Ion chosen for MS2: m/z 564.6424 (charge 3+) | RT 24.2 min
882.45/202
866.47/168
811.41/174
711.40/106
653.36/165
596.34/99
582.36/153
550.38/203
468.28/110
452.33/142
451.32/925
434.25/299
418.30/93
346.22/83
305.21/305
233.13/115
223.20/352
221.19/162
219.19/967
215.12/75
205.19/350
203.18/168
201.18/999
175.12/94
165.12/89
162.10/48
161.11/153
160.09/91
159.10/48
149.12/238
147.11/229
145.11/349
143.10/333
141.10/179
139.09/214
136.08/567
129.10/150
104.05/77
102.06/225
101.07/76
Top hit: [iTRAQ8plex]-EFTEAVEMK[iTRAQ8plex], probability 99%
Modifications: an iTRAQ 8-plex tag on the N-terminus and an iTRAQ 8-plex tag on K9 | Formula: C61[13C]14H122N16[15N]2O23S | Calculated mass: 1690.9061 Da | Precursor error: -0.4 ppm | Bonds covered: 6 of 8 | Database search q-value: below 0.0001 | Protein match: Prohibitin (A0A3Q1FWQ2) | Taxon: Acanthochromis polyacanthus | Order not fixed by the main ion series: F2-E4
Peaks accounted for:
102.06,immonium E
104.05,immonium M
305.21,intact tag
434.25,b1
451.32,y1
582.36,y2
711.40,y3
811.41,b4
882.45,b5

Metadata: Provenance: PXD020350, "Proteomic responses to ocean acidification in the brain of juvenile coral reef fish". Organism(s): Acanthochromis polyacanthus. The sample: material: whole brain; time: juvenile, 5 weeks old; extract: protein, tryptic peptides, SCX fractionated; mixed channels: control and elevated CO2 (short-term, long-term, inter-generational) for sensitive and tolerant parental phenotypes. The proteins had been digested by trypsin. Acquisition instrument: Q Exactive HF.